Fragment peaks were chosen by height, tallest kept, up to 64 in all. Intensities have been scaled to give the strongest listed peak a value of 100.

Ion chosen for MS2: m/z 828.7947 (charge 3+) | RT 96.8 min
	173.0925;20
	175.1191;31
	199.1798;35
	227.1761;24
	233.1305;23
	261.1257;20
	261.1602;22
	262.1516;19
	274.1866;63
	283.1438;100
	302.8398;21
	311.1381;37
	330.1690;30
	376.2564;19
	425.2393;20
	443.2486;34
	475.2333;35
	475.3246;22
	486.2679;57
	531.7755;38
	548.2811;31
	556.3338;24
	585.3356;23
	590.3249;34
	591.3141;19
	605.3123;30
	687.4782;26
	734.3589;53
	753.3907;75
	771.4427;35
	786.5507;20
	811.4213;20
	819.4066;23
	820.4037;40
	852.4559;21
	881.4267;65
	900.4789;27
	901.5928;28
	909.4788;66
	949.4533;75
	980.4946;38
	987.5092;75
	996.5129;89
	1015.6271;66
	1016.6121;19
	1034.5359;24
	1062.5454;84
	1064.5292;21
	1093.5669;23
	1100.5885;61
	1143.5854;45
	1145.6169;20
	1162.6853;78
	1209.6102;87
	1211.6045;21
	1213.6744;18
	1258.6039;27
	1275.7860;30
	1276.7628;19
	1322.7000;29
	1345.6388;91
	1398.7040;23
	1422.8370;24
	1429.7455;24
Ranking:
1. IASRPTC(cam)YLFLFNDVLVVTKK (90%)
PTMs: carbamidomethylation on C7
Mass error: +0.5 ppm
Explained intensity: 27%
Bonds covered: 9 of 20
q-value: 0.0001
Source protein: Rho guanine nucleotide exchange factor 16 (Arhgef16, Q3U5C8)
Location: 524-544
Protein's organism: Mus musculus
Peak labels: y(3) 376.2564 | y(4) 475.3246 | y(6) 687.4782 | y(7) 786.5507 | y(9) 1015.6271 | y(10) 1162.6853 | y(11) 1275.7860 | y(12) 1422.8370 | b(8) 949.4533 | b(8)(2+) 475.2333 | b(9) 1062.5454 | b(9)(2+) 531.7755 | b(10) 1209.6102 | b(10)(2+) 605.3123 | b(11) 1322.7000
Likely co-fragmented peptide: LISEILSESVVPDVR [z=2] - y(1) 175.1191 | b(2) 227.1761 | y(2) 274.1866 | b(4) 443.2486 | y(4) 486.2679 | b(5) 556.3338 | y(5) 585.3356 | y(7) 771.4427 | y(8) 900.4789 | y(9) 987.5092

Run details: The sample analysed here came from Mus musculus. The sample: strain: C57BL/6; material: jejunum enterocytes. Enzymatic digestion was performed using trypsin. Method used for fragmentation: HCD.